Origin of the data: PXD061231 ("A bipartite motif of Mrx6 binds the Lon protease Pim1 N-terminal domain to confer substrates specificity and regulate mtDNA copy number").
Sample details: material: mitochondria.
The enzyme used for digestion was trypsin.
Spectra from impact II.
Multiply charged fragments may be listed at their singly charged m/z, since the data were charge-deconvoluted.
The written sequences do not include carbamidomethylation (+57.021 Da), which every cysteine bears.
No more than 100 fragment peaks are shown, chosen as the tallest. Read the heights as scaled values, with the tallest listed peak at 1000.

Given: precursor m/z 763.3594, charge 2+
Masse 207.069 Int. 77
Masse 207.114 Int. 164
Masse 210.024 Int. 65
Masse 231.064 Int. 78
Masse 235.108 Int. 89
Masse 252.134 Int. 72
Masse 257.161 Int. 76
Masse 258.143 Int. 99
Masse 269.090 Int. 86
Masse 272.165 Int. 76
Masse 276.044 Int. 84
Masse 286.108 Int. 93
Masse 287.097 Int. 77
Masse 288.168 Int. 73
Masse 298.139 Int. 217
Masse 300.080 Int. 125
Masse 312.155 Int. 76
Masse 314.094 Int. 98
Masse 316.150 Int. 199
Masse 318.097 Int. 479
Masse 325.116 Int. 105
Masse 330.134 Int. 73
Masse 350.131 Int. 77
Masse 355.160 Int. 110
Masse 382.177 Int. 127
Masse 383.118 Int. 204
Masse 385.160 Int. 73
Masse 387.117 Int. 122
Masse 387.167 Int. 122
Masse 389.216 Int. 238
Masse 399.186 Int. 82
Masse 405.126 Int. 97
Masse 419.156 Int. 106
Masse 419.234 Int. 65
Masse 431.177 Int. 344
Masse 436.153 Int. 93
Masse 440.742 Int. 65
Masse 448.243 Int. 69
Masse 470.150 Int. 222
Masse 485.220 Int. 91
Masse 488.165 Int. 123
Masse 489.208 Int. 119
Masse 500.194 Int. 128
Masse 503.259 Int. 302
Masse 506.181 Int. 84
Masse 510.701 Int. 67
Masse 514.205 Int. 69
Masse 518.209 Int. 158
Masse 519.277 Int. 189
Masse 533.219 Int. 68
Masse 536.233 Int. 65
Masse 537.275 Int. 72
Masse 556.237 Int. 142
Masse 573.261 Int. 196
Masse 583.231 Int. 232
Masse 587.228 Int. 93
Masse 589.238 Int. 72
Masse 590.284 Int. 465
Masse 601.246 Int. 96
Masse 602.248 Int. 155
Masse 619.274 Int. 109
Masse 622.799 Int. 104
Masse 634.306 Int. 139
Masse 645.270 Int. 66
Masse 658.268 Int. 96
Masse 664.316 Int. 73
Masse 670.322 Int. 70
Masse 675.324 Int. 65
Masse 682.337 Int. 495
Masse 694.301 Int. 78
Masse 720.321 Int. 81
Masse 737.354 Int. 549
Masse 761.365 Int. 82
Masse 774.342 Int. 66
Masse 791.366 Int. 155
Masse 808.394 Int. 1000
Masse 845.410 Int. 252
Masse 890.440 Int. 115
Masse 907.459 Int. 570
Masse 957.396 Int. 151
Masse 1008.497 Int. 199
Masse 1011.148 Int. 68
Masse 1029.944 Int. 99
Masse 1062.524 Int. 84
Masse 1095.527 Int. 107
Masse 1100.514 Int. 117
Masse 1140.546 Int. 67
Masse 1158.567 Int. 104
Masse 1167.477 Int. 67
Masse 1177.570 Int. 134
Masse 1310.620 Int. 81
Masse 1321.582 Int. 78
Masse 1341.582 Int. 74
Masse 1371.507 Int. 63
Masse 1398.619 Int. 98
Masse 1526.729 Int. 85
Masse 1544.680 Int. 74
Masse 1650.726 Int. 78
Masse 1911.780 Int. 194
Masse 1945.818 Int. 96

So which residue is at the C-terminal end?
It is lysine (K).

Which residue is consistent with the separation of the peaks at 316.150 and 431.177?
A residue mass of 115.027, that of aspartate (D), matches the observed gap of 115.027.

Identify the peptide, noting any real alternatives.
LSDDSTVAFSNNQK
Reliability: 99%

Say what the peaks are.
257.161 y2-H2O, 258.143 y2-NH3, 298.139 b3-H2O, 316.150 b3, 389.216 y3, 405.126 SDDS internal, 431.177 b4, 500.194 b5-H2O, 503.259 y4, 518.209 b5, 573.261 y5-NH3, 590.284 y5, 601.246 b6-H2O, 720.321 y6-NH3, 737.354 y6, 791.366 y7-NH3, 808.394 y7, 890.440 y8-NH3, 907.459 y8, 1008.497 y9, 1095.527 y10

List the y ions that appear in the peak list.
y3, y4, y5, y6, y7, y8, y9 and y10.

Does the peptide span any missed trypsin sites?
There are none.